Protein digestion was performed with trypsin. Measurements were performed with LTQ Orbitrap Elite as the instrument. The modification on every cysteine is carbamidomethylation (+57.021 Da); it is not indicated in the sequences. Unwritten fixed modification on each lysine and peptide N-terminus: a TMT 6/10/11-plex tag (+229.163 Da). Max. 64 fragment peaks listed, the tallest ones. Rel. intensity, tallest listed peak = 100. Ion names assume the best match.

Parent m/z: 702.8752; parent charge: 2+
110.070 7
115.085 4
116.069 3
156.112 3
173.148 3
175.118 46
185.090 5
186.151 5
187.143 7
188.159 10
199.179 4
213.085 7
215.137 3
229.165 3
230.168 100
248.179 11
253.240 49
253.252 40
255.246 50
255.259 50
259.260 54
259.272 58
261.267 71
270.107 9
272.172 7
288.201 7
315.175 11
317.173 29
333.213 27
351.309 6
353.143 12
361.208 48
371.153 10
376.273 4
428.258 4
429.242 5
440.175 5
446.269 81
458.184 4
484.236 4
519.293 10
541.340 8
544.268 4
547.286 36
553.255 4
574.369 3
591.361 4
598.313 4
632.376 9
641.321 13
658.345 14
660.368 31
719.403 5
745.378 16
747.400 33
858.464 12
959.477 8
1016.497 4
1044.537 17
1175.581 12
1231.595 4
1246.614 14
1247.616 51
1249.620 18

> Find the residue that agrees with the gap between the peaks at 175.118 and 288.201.
Gap of 113.083 observed, consistent with residue mass 113.084 for leucine or isoleucine (L/I).

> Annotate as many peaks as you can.
175.12 [y1], 230.17 [intact tag], 270.11 [int(PN(deam)G)], 288.20 [y2], 333.21 [a1], 361.21 [b1], 371.15 [int(PN(deam)GT)], 428.26 [y4-H2O], 429.24 [y4-NH3], 446.27 [y4], 484.24 [int(PN(deam)GTI)], 519.29 [a2], 544.27 [y5-NH3], 547.29 [b2], 632.38 [a3], 641.32 [y6-NH3], 658.35 [y6], 660.37 [b3], 719.40 [a4], 745.38 [y7], 747.40 [b4], 858.46 [y8], 959.48 [b6], 1016.50 [b7], 1044.54 [y9]

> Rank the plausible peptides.
#1 MWLSPN(deam)GTIR - 99%

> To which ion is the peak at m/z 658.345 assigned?
At m/z 658.345 the ion is y6, which denotes the last 6 residues (PNGTIR), charge 1+.

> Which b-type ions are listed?
b1, b2, b3, b4, b6 and b7.